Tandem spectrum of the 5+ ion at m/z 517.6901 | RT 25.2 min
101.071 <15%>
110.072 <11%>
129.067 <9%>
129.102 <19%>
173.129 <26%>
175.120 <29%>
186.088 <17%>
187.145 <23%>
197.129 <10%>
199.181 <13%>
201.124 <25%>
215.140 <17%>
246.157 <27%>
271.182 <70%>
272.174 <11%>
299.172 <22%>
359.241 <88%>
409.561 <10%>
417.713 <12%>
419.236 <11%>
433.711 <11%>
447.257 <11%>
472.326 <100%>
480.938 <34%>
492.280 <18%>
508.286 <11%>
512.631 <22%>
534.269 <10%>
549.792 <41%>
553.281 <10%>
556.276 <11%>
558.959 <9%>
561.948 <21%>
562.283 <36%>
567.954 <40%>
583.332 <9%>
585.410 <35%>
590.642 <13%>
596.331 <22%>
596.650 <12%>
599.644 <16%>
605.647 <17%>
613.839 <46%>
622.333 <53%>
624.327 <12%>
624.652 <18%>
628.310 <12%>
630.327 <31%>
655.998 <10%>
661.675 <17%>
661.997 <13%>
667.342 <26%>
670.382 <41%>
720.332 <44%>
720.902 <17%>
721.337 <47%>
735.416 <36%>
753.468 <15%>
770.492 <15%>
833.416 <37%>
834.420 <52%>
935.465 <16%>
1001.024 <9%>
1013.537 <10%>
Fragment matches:
175.120  y1 +R
246.157  y2 +A
359.241  y3 +L
472.326  y4 +L
585.410  y5 +I
770.492  y7 +GQ
628.310  b5
433.711  b7++ +HT
534.269  b14+++
567.954  b15+++ +T
605.647  b16+++ +I
624.652  b17+++ +G
667.342  b18+++ +Q
753.468  y7-NH3
299.172  int(IGQ)
101.071  imm. Q
110.072  imm. H
Interpretation: REDLNHTGAHKINNTIGQILLAR [high]
PTMs: none
Elemental formula: C110H186N38O34
Calculated mass: 2583.3994 Da
Share of listed intensity explained: 32%
Cleavages seen: 11 of 22

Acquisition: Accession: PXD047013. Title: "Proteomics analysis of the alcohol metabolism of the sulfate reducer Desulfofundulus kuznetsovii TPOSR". Taxon: Desulfofundulus sp. TPOSR. Recorded for this sample: strain: TPOSR (DSM 110707); genome: GCF_011393055.1; material: cells; treatment: lactate (20 mM) as electron donor; time: mid-exponential phase. Digestion: trypsin. Acquisition details: instrument Orbitrap Exploris 480, fragmentation HCD.